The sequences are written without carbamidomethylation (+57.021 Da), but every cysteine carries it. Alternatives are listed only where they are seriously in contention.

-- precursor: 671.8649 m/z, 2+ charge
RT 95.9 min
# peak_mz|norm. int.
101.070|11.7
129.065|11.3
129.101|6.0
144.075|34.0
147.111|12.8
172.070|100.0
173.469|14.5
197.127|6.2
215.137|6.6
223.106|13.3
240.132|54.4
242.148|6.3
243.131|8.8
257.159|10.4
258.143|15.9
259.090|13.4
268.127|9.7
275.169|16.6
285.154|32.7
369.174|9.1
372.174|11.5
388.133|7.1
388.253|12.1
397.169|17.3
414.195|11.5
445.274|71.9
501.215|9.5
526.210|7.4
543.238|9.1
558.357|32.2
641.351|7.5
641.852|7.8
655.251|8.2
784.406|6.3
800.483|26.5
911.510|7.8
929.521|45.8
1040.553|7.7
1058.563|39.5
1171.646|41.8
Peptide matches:
- (+43.01)-QLEEDLLALQK [0.35]
- (+43.01)-QLEDELLALQK [0.35]
These differ by one swap of neighbours.
Precursor neutral mass: 1341.715 Da
Fragment assignments (top candidate): 101.070 [immonium Q] | 129.101 [y_1-18] | 144.075 [a_1] | 147.111 [y_1] | 172.070 [b_1] | 215.137 [internal-LE-28] | 242.148 [internal-LQ] | 243.131 [internal-LE] | 257.159 [a_2] | 258.143 [y_2-17] | 259.090 [internal-EE] | 268.127 [b_2-17] | 275.169 [y_2] | 285.154 [b_2] | 372.174 [internal-LEE] | 388.253 [y_3] | 397.169 [b_3-17] | 414.195 [b_3] | 526.210 [b_4-17] | 543.238 [b_4] | 800.483 [y_7] | 911.510 [y_8-18] | 929.521 [y_8] | 1040.553 [y_9-18] | 1058.563 [y_9] | 1171.646 [y_10]

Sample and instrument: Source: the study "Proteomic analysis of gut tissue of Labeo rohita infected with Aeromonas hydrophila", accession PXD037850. Sample: Labeo rohita. Conditions of this sample: material: intestine tissue; treatment: vehicle (PBS injection); time: 48 hours post infection. Peptides were produced with trypsin as the protease. The instrument was Orbitrap Fusion, and the fragmentation method was HCD.